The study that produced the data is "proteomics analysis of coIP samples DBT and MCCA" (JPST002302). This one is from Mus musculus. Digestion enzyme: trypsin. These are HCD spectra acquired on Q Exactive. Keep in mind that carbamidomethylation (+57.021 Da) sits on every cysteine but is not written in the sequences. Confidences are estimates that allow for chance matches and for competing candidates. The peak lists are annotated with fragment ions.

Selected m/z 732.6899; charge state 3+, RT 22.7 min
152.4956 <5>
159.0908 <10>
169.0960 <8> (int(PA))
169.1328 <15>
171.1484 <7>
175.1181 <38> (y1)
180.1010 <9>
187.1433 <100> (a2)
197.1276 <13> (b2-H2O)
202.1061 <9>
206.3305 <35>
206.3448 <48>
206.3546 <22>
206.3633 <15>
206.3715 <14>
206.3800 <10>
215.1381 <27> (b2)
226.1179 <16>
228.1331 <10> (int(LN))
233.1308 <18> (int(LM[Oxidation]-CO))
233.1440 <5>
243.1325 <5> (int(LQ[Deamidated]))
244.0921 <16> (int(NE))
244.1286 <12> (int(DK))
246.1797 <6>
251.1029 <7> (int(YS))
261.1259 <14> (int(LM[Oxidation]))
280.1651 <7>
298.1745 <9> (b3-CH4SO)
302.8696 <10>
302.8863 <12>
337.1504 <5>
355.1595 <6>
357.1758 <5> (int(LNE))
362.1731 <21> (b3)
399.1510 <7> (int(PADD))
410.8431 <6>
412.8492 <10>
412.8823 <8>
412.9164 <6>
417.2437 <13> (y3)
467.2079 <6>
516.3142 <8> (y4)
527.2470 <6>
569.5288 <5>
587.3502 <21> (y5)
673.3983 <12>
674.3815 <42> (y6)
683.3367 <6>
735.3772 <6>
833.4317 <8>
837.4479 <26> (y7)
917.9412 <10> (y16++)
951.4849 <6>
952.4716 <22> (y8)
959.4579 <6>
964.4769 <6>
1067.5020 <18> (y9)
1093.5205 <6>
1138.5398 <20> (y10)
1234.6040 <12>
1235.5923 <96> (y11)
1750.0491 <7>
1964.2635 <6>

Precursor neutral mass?
First m/z − 1.00728, then × 3: 2195.048 Da.

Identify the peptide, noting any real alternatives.
TLM[Oxidation]LNEDKPADDYSAVLQ[Deamidated]R
Confidence: near certain, 98%
Lower-ranked matches: none